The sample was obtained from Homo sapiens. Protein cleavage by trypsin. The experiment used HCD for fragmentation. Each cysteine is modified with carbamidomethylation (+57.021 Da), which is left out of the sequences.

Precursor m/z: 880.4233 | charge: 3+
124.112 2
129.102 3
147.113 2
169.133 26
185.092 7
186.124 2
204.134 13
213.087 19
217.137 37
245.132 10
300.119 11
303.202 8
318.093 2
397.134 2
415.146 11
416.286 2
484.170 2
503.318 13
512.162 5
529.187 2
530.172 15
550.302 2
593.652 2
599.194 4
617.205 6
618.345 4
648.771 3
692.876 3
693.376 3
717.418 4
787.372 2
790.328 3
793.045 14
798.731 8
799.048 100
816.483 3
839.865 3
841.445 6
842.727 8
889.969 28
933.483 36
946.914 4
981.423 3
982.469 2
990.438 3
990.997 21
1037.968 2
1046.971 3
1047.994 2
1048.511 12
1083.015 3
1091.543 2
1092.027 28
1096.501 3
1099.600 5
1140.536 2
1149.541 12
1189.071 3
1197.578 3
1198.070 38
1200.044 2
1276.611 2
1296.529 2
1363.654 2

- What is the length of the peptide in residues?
  Number of residues: 25.

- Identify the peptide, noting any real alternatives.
    IMPDSN(deam)DSPPAEREPGEVVDSLVGK [secure]

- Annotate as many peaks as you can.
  {"y1-H2O": 129.10, "y1": 147.11, "internal-SP": 185.09, "y2-H2O": 186.12, "y2": 204.13, "internal-PD": 213.09, "a2": 217.14, "b2": 245.13, "internal-PDS": 300.12, "y3": 303.20, "internal-DSN(deam)": 318.09, "internal-PDSN(deam)": 415.15, "y4": 416.29, "y5": 503.32, "internal-PDSN(deam)D": 530.17, "y11 2+": 550.30, "internal-PDSN(deam)DS": 617.21, "y6": 618.35, "y13 2+": 692.88, "y13 2+ M+1": 693.38, "y7": 717.42, "y23 3+": 799.05, "y8": 816.48, "y16 2+": 841.45, "y24 3+": 842.73, "y17 2+": 889.97, "y18 2+": 933.48, "y19 2+": 991.00, "y20 2+": 1048.51, "y21-H2O 2+": 1083.02, "y21 2+": 1092.03, "y11": 1099.60, "y22-H2O 2+": 1140.54, "y22 2+": 1149.54, "y23-H2O 2+": 1189.07, "y23 2+": 1198.07}